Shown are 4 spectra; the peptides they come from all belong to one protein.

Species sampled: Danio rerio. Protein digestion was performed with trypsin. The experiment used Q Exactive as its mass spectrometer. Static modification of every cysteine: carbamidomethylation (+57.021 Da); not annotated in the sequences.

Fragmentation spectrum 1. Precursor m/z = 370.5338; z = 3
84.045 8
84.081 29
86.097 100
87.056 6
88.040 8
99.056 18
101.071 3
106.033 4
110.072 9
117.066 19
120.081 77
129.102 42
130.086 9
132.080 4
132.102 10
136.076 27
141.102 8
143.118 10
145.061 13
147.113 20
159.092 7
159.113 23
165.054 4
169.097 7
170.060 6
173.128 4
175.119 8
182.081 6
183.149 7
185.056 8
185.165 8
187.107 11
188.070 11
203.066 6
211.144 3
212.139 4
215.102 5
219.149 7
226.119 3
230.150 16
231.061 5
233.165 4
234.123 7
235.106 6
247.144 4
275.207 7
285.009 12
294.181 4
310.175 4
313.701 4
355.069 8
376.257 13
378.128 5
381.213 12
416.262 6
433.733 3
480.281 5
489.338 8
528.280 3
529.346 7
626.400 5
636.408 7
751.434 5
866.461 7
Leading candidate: GSVDDFLTKK (prob. 99%)
Fragment ions:
147.113  y1
275.207  y2
376.257  y3
489.338  y4
636.408  y5
751.434  y6
866.461  y7
433.733  y7^2
145.061  b2
129.102  y1-H2O
130.086  y1-NH3
226.119  b3-H2O
117.066  a2
378.128  DDF internal
84.081  K-NH3 immonium
86.097  L/I immonium
88.040  D immonium
120.081  F immonium

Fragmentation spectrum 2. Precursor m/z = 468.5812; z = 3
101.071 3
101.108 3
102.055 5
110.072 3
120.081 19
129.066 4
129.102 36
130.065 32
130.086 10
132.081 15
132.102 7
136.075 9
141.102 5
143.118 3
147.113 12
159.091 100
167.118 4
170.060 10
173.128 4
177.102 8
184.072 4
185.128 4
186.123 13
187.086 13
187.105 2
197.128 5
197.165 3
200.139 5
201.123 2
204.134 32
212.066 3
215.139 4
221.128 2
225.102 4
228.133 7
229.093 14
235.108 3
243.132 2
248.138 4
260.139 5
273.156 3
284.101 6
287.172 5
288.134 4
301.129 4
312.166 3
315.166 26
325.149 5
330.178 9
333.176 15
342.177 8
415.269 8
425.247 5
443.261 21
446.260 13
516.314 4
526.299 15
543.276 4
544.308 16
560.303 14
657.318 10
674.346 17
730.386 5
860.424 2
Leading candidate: KGSGLTWNNLEGK (prob. 99%)
Fragment ions:
147.113  y1
204.134  y2
333.176  y3
446.260  y4
560.303  y5
674.346  y6
860.424  y7
186.123  b2
273.156  b3
330.178  b4
443.261  b5
544.308  b6
730.386  b7
129.102  y1-H2O
130.086  y1-NH3
187.105  y2-NH3
315.166  y3-H2O
543.276  y5-NH3
657.318  y6-NH3
312.166  b4-H2O
425.247  b5-H2O
526.299  b6-H2O
101.108  a1
415.269  a5
516.314  a6
197.128  LT-H2O internal
200.139  NL-CO internal
215.139  LT internal
228.133  NL internal
229.093  NN internal
243.132  LE internal
260.139  TW-CO internal
288.134  TW internal
301.129  WN internal
342.177  NNL internal
102.055  E immonium
159.091  W immonium

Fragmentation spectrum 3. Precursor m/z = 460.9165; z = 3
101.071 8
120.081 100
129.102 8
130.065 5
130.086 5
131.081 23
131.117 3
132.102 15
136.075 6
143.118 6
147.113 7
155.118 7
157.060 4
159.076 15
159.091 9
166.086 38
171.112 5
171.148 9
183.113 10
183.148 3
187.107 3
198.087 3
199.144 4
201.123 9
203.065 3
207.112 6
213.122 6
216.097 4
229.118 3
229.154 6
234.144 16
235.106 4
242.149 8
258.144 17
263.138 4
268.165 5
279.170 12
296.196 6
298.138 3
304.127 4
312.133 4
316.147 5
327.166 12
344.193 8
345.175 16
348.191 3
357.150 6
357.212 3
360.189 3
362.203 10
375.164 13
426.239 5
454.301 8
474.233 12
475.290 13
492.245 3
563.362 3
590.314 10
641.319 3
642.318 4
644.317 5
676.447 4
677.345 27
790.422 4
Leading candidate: SAVVSFLSDIQSK (prob. 99%)
Fragment ions:
147.113  y1
234.144  y2
362.203  y3
475.290  y4
590.314  y5
677.345  y6
790.422  y7
159.076  b2
258.144  b3
357.212  b4
129.102  y1-H2O
130.086  y1-NH3
344.193  y3-H2O
345.175  y3-NH3
131.081  a2
143.118  AV-CO internal
171.112  AV internal
171.148  VV-CO internal
183.113  LS-H2O internal
187.107  VS internal
198.087  QS-H2O internal
199.144  VV internal
201.123  LS internal
203.065  SD internal
207.112  SF-CO internal
216.097  QS internal
229.118  DI internal
235.106  SF internal
242.149  IQ internal
298.138  LSD-H2O internal
316.147  LSD internal
348.191  SFL internal
101.071  Q immonium
120.081  F immonium

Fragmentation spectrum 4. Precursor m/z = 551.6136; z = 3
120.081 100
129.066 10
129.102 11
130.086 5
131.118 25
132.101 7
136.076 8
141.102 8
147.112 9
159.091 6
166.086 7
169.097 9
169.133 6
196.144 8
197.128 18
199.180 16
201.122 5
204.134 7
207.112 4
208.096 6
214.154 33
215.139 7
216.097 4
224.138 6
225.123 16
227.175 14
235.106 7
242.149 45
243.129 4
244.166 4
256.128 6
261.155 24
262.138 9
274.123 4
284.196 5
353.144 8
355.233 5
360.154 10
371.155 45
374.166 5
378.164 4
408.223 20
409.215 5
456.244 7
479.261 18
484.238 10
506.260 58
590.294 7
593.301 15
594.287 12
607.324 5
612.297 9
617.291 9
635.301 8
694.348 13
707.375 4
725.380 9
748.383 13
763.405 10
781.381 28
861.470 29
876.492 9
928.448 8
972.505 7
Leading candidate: QIPASDLFSSQAFGGK (prob. 99%)
Fragment ions:
147.112  y1
204.134  y2
261.155  y3
408.223  y4
479.261  y5
607.324  y6
694.348  y7
781.381  y8
928.448  y9
242.149  b2
612.297  b6
725.380  b7
129.102  y1-H2O
130.086  y1-NH3
590.294  y6-NH3
224.138  b2-H2O
225.123  b2-NH3
594.287  b6-H2O
707.375  b7-H2O
214.154  a2
141.102  PA-CO internal
169.097  PA internal
207.112  FS-CO internal
216.097  SQ internal
235.106  FS internal
256.128  PAS internal
371.155  PASD internal
374.166  SSQA internal
484.238  PASDL internal
120.081  F immonium
Another precursor seems to contribute: LQLLEPFDK, charge 2, m/z 551.81; its peaks: y2 262.138, b3 355.233, y4 506.260, y5 635.301, y6 748.383, y7 861.470

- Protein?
  Serotransferrin (tfa, B8JL43).

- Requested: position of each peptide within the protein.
  QIPASDLFSSQAFGGK (274-289), KGSGLTWNNLEGK (428-440), SAVVSFLSDIQSK (595-607), GSVDDFLTKK (634-643).

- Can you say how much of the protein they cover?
  8% (52 of 673 residues).